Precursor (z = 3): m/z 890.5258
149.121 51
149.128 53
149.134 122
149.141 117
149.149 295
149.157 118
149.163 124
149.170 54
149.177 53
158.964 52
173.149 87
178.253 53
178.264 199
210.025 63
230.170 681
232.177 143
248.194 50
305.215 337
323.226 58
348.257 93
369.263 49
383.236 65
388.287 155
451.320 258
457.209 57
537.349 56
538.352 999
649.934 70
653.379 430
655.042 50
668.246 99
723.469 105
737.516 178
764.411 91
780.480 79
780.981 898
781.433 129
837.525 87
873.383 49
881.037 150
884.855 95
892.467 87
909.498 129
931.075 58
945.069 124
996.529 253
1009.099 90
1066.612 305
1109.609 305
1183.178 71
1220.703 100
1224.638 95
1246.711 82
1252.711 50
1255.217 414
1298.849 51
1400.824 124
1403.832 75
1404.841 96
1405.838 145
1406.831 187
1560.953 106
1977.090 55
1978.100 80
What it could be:
  [TMTpro]-K[TMTpro]K[TMTpro]EFDISQQN[Deamidated]SK[TMTpro] [0.99]
Mods: a TMTpro tag on the N-terminus, a TMTpro tag on K1, a TMTpro tag on K2, deamidation on N10 and a TMTpro tag on K12; Formula: C94[13C]28H201N21[15N]8O35; Monoisotopic mass: 2668.5542 Da; Precursor mass error: +0.5 ppm; Share of listed intensity explained: 54%; Backbone bonds with an ion: 10 of 11; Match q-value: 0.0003; From protein: Myosin-6 (Myh6, Q02566); Protein positions: 1084-1095; Species: Mus musculus; Precursor neutral mass: 2668.556 Da
Ions assigned: 305.215 -> cleaved tag; 369.263 -> b1++; 451.320 -> y1; 538.352 -> y2; 649.934 -> b3++; 653.379 -> y3; 723.469 -> b4++; 737.516 -> b1; 764.411 -> y4-NH3; 780.981 -> b5++; 781.433 -> y4; 837.525 -> b6++; 881.037 -> b7++; 884.855 -> precursor-NH3+++; 892.467 -> y5-NH3; 909.498 -> y5; 945.069 -> b8++; 996.529 -> y6; 1009.099 -> b9++; 1066.612 -> b10++; 1109.609 -> y7; 1224.638 -> y8; 1560.953 -> b5

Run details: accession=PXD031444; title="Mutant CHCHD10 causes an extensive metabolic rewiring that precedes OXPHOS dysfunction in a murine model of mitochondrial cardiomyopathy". Biological source: Mus musculus. Sample details: material: heart. Proteolysis was carried out with trypsin. Instrument and fragmentation method: Orbitrap Fusion Lumos, HCD.